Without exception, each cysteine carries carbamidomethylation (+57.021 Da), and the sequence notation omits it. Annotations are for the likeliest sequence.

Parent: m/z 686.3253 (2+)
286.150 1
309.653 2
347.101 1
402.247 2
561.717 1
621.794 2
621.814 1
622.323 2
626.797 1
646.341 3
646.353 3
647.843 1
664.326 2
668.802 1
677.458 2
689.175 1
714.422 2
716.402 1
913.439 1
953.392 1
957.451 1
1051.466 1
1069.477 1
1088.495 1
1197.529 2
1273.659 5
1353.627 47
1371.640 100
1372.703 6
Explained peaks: {"b2": 286.150, "y3": 402.247, "y9^2": 621.794, "y6": 714.422, "y7": 957.451, "b8-H2O": 1051.466, "b8": 1069.477, "b9": 1197.529, "precursor": 1371.640}
What it could be:
  EREY[+79.9663]QALVQR 90%
Molecular formula: C55H91N18O21P
Theoretical neutral mass: 1370.6344 Da
Mass error: +1.2 ppm
Matched intensity: 57%
Protein's organism: Homo sapiens
Order not shown by the fragments: Q5-L7

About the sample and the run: Sample: Homo sapiens. Lysate digested with EasyPep Mini kit; phosphopeptides enriched with High-Select TiO2 kit; LC-MS/MS. Experimental condition: strain: HEK293T; material: cell lysate; extract: TiO2 phosphopeptide enrichment. Digested with trypsin.